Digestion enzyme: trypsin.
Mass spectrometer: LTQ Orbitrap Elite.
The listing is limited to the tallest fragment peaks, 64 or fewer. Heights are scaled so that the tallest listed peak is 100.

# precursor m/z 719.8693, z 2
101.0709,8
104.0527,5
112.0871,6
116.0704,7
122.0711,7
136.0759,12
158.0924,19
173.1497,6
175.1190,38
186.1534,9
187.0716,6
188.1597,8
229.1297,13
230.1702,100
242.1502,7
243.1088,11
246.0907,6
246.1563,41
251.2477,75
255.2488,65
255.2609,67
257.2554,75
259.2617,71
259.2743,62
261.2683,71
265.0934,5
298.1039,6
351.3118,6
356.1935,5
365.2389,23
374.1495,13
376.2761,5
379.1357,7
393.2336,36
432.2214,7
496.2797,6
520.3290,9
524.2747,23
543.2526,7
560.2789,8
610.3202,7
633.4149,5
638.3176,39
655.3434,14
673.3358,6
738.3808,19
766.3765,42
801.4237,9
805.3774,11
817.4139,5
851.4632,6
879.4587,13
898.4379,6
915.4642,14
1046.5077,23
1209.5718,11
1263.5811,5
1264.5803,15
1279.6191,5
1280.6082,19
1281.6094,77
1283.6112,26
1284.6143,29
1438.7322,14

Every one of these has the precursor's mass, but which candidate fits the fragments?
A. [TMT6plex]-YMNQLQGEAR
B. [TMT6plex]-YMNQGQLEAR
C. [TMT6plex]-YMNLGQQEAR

Answer: A, [TMT6plex]-YMNQLQGEAR. Matches among the b and y ions: 12 for A, 9 for B and 8 for C.

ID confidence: 0.99
Fragment ions: y1 +R (175.1190) | y2 +A (246.1563) | y4 +GE (432.2214) | y5 +Q (560.2789) | y7 +QL (801.4237) | y8 +N (915.4642) | y9 +M (1046.5077) | b1 +[TMT6plex]-Y (393.2336) | b2 +M (524.2747) | b3 +N (638.3176) | b4 +Q (766.3765) | b5 +L (879.4587) | y1-NH3 (158.0924) | y2-NH3 (229.1297) | y5-NH3 (543.2526) | y8-NH3 (898.4379) | a1 (365.2389) | a2 (496.2797) | a3 (610.3202) | a4 (738.3808) | a5 (851.4632) | precursor (1438.7322) | internal NQL (356.1935) | internal MNQ (374.1495) | imm. Q (101.0709) | imm. M (104.0527) | imm. R-NH3 (112.0871) | imm. Y (136.0759) | tag ion (230.1702)